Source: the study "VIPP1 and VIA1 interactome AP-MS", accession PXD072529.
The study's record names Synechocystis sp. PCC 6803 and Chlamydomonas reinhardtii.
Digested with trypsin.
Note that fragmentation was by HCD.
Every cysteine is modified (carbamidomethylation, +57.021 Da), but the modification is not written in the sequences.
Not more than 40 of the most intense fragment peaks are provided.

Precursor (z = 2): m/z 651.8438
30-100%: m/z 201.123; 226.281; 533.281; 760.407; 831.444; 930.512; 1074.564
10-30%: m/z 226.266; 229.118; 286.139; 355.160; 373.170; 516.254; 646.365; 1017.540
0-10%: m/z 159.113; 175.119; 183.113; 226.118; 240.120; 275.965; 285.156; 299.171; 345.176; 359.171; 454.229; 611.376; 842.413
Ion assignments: 175.119 [y1]; 201.123 [a2]; 229.118 [b2]; 285.156 [internal VAN]; 286.139 [b3]; 299.171 [internal ANL]; 345.176 [a4]; 355.160 [b4-H2O]; 359.171 [internal PNF]; 373.170 [b4]; 454.229 [b5-H2O]; 516.254 [y4-NH3]; 533.281 [y4]; 646.365 [y5]; 760.407 [y6]; 831.444 [y7]; 930.512 [y8]; 1017.540 [y9]; 1074.564 [y10]
Ranked matches: {"N[+0.9840]LGSVANLPNFR": "very strong, 98%"}
Modified residues: deamidation on N1
Calculated monoisotopic mass: 1301.6728 Da
Intensity explained: 82%
Bonds covered: 8 of 11
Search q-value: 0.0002
From protein: NAD(P)-binding domain-containing protein (CHLRE_02g083800v5, A0A2K3E0N9)
Position in protein: 60-71
Organism: Chlamydomonas reinhardtii
Residues whose order the peaks leave open: N1-L2, P9-F11